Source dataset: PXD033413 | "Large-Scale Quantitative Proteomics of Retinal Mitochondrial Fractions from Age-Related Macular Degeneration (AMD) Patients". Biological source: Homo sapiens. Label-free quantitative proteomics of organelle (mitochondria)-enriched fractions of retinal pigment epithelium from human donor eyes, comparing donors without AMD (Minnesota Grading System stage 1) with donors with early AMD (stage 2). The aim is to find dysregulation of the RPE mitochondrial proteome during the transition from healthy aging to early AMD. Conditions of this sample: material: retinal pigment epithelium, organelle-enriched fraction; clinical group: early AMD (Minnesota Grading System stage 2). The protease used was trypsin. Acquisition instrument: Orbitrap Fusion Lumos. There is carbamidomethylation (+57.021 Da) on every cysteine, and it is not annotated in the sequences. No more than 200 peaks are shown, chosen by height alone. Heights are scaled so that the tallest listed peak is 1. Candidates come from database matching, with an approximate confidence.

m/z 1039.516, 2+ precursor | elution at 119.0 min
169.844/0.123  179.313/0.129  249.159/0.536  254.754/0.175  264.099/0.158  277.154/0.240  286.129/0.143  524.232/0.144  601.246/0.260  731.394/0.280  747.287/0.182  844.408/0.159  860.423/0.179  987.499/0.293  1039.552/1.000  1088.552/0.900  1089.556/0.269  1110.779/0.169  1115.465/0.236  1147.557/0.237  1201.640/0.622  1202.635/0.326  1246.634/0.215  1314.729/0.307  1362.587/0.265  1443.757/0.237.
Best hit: YLNDEELITQQLNDLEK
Conf.: very high, 99%
Modified residues: none; Molecular formula: C90H144N22O34; Monoisotopic mass: 2077.0215 Da; Share of listed intensity explained: 56%; Cleavages seen: 8 of 16; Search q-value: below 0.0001; From protein: SRC kinase signaling inhibitor 1 (SRCIN1, Q9C0H9)
Interpreted peaks: 1088.552 -> y9; 1201.640 -> y10; 249.159 -> a2; 1202.635 -> y10 isotope; 1314.729 -> y11; 987.499 -> y8; 731.394 -> y6; 1089.556 -> y9 isotope; 277.154 -> b2; 1443.757 -> y12; 747.287 -> b6-NH3; 844.408 -> y14++